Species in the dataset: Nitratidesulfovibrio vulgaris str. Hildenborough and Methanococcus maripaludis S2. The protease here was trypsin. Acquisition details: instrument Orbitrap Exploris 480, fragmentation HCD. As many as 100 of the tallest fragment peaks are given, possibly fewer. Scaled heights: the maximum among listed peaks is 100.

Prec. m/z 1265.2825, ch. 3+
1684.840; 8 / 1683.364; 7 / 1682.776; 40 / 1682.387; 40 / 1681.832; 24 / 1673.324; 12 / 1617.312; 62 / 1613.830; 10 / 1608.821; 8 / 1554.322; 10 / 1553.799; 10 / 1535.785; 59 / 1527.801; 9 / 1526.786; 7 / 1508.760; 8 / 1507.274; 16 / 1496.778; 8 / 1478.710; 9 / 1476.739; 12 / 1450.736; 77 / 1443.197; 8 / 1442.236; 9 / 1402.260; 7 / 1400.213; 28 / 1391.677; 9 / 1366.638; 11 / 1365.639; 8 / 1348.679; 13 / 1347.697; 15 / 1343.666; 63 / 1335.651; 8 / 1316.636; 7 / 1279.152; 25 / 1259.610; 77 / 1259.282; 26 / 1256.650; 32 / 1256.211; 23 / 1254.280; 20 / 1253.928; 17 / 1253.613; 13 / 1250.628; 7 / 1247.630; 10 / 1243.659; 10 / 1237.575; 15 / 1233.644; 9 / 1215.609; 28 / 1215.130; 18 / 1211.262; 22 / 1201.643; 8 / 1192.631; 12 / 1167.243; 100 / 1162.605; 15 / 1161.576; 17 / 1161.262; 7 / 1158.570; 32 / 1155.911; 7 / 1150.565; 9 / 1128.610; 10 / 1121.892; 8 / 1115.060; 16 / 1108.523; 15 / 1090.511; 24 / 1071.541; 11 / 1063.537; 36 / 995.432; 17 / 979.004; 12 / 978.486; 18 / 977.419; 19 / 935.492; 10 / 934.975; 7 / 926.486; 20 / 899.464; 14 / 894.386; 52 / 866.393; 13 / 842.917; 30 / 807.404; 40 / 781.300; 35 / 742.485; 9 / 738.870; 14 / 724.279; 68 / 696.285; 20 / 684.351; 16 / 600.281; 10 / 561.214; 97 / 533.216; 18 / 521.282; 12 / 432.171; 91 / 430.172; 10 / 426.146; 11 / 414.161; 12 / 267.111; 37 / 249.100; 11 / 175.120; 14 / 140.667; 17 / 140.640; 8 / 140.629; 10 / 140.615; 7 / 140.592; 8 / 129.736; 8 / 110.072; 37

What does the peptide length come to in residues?
32 residues.

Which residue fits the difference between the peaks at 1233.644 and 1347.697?
The gap is 114.053, which matches asparagine (N), residue mass 114.043.

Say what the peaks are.
175.120: y1 +R, 521.282: y4 +AQF, 684.351: y5 +Y, 926.486: y7 +NK, 1063.537: y8 +H, 1162.605: y9 +V, 1233.644: y10 +A, 1347.697: y11 +N, 1476.739: y12 +E, 738.870: y12^2+, 807.404: y13^2+ +H, 1684.840: y14 +A, 842.917: y14^2+, 899.464: y15^2+ +I, 934.975: y16^2+ +A, 978.486: y17^2+ +S, 1071.541: y18^2+ +W, 1115.060: y19^2+ +S, 1158.570: y20^2+ +S, 1215.130: y21^2+ +L, 1279.152: y22^2+ +Q, 1343.666: y23^2+ +E, 1400.213: y24^2+ +I, 1450.736: y25^2+ +T, 1507.274: y26^2+ +L, 1535.785: y27^2+ +G, 1617.312: y28^2+ +Y, 1681.832: y29^2+ +E, 1167.243: y30^3+ +H, 432.171: b3 +YMH, 561.214: b4 +E, 724.279: b5 +Y, 781.300: b6 +G, 894.386: b7 +L, 995.432: b8 +T, 1108.523: b9 +I, 1237.575: b10 +E, 1365.639: b11 +Q, 1478.710: b12 +L, 1316.636: b23^2+, 1391.677: y24-NH3^2+, 1442.236: y25-NH3^2+, 1526.786: y27-H2O^2+, 1608.821: y28-NH3^2+, 1673.324: y29-NH3^2+, 414.161: b3-H2O, 977.419: b8-H2O, 1090.511: b9-H2O, 1150.565: b20-H2O^2+, 267.111: a2, 533.216: a4, 696.285: a5, 866.393: a7, 1259.282: precursor-H2O^3+, 1259.610: precursor-NH3^3+, 430.172: int. HEY, 110.072: immonium H, 1366.638: b11 M+1

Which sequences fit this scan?
YMHEYGLTIEQLSSWSAIAHENAVHNKYAQFR (confident)